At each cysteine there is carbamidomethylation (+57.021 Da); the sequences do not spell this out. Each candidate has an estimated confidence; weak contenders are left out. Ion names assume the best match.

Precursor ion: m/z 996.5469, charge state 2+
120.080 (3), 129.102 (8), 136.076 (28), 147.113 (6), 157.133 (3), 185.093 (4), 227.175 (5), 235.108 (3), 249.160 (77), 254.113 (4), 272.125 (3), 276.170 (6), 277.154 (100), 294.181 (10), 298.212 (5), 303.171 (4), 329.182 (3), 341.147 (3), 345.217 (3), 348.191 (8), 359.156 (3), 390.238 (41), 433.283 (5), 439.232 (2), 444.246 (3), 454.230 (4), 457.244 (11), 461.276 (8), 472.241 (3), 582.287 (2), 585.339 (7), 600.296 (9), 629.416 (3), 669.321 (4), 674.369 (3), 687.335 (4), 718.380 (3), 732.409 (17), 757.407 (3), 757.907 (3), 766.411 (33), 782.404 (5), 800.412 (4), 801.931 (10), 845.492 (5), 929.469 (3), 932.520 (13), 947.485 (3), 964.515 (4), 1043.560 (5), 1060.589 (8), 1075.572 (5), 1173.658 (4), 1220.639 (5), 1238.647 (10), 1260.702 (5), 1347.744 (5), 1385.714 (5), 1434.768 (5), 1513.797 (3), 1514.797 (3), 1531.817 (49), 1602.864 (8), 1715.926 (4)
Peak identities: 147.113 y_1 +K, 294.181 y_2 +F, 457.244 y_3 +Y, 585.339 y_4 +K, 732.409 y_5 +F, 845.492 y_6 +I, 1173.658 y_9 +LQS, 674.369 y_11^2 +SS, 1434.768 y_12 +S, 1531.817 y_13 +P, 766.411 y_13^2, 1602.864 y_14 +A, 801.931 y_14^2, 1715.926 y_15 +L, 277.154 b_2 +YI, 390.238 b_3 +L, 461.276 b_4 +A, 129.102 y_1-H2O, 276.170 y_2-H2O, 439.232 y_3-H2O, 1513.797 y_13-H2O, 1514.797 y_13-NH3, 757.407 y_13-H2O^2, 249.160 a_2, 433.283 a_4, 185.093 internal-PS, 227.175 internal-IL, 254.113 internal-PSS-H2O, 272.125 internal-PSS, 298.212 internal-ILA, 329.182 internal-SLQ, 348.191 internal-SIF, 359.156 internal-PSSS, 472.241 internal-PSSSL, 600.296 internal-PSSSLQ, 120.080 immonium F, 136.076 immonium Y, 757.907 y_13-H2O^2 M+1
Possible peptides:
1. YILAPSSSLQSIFKYFK, 0.99
Chemical formula: C97H146N20O25 | Share of listed intensity explained: 81% | Observed mass: 1991.079 Da | Order taken from the database: Y1-I2, L9-S11

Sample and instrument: The sample: run type: standard. The spectra were recorded with HCD fragmentation. The sample consists of synthetic peptides.